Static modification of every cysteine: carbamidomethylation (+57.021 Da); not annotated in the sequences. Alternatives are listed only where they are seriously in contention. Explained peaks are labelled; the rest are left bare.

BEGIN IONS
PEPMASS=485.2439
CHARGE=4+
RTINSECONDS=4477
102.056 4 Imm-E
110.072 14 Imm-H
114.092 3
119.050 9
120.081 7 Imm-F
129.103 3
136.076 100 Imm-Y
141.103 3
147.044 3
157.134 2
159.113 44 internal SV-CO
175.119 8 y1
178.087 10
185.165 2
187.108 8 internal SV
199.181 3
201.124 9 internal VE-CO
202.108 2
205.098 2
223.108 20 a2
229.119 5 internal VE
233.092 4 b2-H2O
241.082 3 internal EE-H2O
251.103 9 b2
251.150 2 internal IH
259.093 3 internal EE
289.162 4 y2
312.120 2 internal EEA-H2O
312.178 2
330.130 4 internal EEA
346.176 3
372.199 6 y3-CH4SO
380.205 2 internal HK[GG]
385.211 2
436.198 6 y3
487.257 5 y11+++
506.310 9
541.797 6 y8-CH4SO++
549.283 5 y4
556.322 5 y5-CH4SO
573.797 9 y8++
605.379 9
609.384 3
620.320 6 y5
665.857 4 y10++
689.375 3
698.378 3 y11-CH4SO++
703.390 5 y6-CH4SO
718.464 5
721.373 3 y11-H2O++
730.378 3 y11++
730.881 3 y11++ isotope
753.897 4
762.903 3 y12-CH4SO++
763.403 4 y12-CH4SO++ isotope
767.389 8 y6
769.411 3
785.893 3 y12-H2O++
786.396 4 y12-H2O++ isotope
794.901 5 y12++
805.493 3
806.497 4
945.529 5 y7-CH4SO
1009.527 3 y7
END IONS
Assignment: YSVEEAIHK[GG]FALM[Oxidation]NR - 99%
Elemental formula: C85H132N24O26S
Monoisotopic mass: 1936.9465 Da
Precursor mass error: -0.0 ppm
Matched intensity: 80%
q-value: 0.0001
Taxon: Homo sapiens
Observed mass: 1936.946 Da
Stretches of unproven order: Y1-S2, A6-I7

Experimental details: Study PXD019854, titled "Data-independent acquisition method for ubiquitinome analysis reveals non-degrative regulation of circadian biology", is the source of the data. Species: Homo sapiens. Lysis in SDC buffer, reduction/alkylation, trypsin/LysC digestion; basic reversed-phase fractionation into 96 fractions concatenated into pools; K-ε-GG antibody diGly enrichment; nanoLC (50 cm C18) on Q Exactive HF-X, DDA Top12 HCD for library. The sample: strain: U2OS; material: cells; treatment: MG132 (proteasome inhibitor); dose: 10 µM; time: 4 h; medium: DMEM with 10% fetal bovine serum; extract: diGly (K-ε-GG) antibody enrichment; fraction: pool P1. Protein digestion was performed with trypsin. Fragment ions were generated by HCD.